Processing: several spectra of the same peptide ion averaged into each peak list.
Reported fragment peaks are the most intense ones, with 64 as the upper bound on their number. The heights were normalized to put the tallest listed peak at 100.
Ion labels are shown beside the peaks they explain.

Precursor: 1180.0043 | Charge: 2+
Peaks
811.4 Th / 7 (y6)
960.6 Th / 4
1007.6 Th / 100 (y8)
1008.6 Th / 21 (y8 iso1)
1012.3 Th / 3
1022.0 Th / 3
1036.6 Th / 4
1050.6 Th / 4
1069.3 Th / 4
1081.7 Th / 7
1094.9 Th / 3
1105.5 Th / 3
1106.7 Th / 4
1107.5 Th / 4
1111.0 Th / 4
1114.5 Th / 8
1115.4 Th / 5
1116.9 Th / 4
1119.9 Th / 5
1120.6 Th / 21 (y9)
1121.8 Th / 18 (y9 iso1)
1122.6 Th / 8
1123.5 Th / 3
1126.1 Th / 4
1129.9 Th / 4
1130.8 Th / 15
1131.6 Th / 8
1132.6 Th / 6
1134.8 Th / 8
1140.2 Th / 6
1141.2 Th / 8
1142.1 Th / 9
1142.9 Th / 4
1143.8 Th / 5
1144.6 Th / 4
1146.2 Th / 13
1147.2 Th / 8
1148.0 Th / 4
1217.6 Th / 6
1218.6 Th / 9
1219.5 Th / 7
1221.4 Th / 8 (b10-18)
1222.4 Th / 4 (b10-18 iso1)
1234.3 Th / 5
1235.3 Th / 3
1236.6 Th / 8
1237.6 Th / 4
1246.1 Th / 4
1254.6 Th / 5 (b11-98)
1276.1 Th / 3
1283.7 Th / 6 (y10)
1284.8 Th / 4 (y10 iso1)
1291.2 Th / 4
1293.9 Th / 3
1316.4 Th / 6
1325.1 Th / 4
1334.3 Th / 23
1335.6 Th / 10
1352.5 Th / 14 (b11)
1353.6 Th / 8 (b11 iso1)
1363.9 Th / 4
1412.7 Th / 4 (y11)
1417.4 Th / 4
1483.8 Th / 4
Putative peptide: TVSFS[Phospho]SEEEYIPVYQSEER 25%; alternatively TVSFSS[Phospho]EEEYIPVYQSEER 25%; alternatively TVS[Phospho]FSSEEEYIPVYQSEER 20%; alternatively T[Phospho]VSFSSEEEYIPVYQSEER 15%
The site of the modification is ambiguous.

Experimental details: This sample is of Plasmodium falciparum origin. Dissociation method: CID. Fragment masses are of low resolution, good to about 0.5 m/z.